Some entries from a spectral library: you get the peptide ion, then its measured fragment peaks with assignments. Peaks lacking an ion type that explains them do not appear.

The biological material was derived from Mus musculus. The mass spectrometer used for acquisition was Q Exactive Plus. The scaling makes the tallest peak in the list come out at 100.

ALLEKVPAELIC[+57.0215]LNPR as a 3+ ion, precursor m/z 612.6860
133.043 6 immonium C(cam)
157.133 33 a2
169.097 4 int PA
175.119 9 y1
185.128 20 b2
215.139 5 int LE-CO
240.134 6 int EK-H2O
243.133 6 int LE
246.127 5 int IC[+57.0215]-CO
255.145 8 y2-NH3
258.144 4 int EK
272.171 15 y2
274.120 5 int IC[+57.0215]
298.139 6 int PAE
298.212 4 b3
330.168 8 y5++
357.213 5 int EKV
369.186 4 y3-NH3
371.230 5 int LEK
386.214 17 y3
386.709 5 y6++
388.165 4 int C[+57.0215]LN
411.223 5 int PAEL
427.256 4 b4
470.297 14 int LEKV
499.299 28 y4
654.423 16 b6
659.328 100 y5
772.412 41 y6
885.499 13 y7
951.550 29 b9
1014.542 4 y8
1064.634 19 b10
1182.629 33 y10
Confidence in the match: 99%

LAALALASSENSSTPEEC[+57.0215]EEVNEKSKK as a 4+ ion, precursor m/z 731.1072
217.077 5 int SE
227.098 5 int PE
256.165 45 b3
257.163 5 b3 M+1
298.210 6 int LAL
327.202 23 int AALA
341.254 10 a4
362.238 6 y3
369.249 15 b4
412.291 10 a5
440.286 30 b5
490.333 5 y4
525.372 5 a6
535.919 15 y13+++
553.370 16 b6
624.407 9 b7
690.324 6 y11++
733.420 7 y6
794.366 6 y13-H2O++
803.374 100 y13++
844.893 4 y14-H2O++
853.898 21 y14++
897.413 27 y15++
940.928 22 y16++
961.531 6 y8
989.440 11 y17-NH3++
997.951 23 y17++
1053.964 6 y18-NH3++
1062.473 6 y18++
1090.568 4 y9
1097.473 6 y19-NH3++
1105.982 6 y19++
1140.998 7 y20-NH3++
1149.504 9 y20++
1176.515 6 y21-NH3++
1185.023 7 y21++
1250.599 7 y10
1379.646 7 y11
1605.740 16 y13
Confidence in the match: 99%